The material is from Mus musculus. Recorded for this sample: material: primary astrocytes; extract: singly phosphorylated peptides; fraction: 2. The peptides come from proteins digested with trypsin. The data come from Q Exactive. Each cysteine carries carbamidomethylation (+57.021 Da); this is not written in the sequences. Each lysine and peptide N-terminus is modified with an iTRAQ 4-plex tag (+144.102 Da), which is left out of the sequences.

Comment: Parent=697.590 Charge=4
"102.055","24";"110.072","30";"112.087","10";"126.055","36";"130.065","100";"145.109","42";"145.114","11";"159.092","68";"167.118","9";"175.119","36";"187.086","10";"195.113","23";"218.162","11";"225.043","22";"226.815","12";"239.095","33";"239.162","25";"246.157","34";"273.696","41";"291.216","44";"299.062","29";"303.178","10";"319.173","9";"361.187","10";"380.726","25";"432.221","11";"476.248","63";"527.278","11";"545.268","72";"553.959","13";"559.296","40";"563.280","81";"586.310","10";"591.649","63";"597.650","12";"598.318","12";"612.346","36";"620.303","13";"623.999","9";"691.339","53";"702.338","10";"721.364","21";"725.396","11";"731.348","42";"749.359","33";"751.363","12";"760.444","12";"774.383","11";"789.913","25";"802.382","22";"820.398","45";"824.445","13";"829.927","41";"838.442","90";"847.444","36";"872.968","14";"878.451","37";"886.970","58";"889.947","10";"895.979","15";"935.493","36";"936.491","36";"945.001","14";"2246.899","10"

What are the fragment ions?
291.216 y1, 760.444 y5, 380.726 y5++, 774.383 y11++, 246.157 b1, 476.248 b3, 563.280 b4, 749.359 b5, 820.398 b6, 725.396 y11-H3PO4++, 789.913 y12-H3PO4++, 838.442 y13-H3PO4++, 886.970 y14-H3PO4++, 935.493 y15-H3PO4++, 545.268 b4-H2O, 731.348 b5-H2O, 802.382 b6-H2O, 218.162 a1, 721.364 a5, 167.118 int(PP-CO), 195.113 int(PP), 102.055 immonium E, 110.072 immonium H, 112.087 immonium R-NH3, 159.092 immonium W, 145.109 tag ion

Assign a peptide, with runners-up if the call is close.
1. TTESWAPPPENVNHRS[Phospho]PSREK [0.98]